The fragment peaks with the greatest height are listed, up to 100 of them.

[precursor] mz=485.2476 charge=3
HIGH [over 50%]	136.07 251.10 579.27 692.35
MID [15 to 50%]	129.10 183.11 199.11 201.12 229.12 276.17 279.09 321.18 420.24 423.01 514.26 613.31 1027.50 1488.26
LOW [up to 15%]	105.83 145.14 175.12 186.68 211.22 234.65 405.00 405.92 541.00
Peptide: LDPTNNELHVSSK
Estimated confidence: 0.90
Could also be: none close
Mods: none | Error: +0.1 ppm | Explained intensity: 28% | Bond coverage: 4 of 12 | Source protein: DNA/RNA-binding protein Alba-like domain-containing protein (GSPATT00011114001, A0CXG5)
Peak assignments: a2 201.12; y1-H2O 129.10; y11^2+ 613.31; y9 1027.50; y3 321.18; y4 420.24; y9^2+ 514.26; b2 229.12

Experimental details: Biological source: Paramecium tetraurelia. The sample was digested using trypsin. Acquisition instrument: timsTOF Pro 2.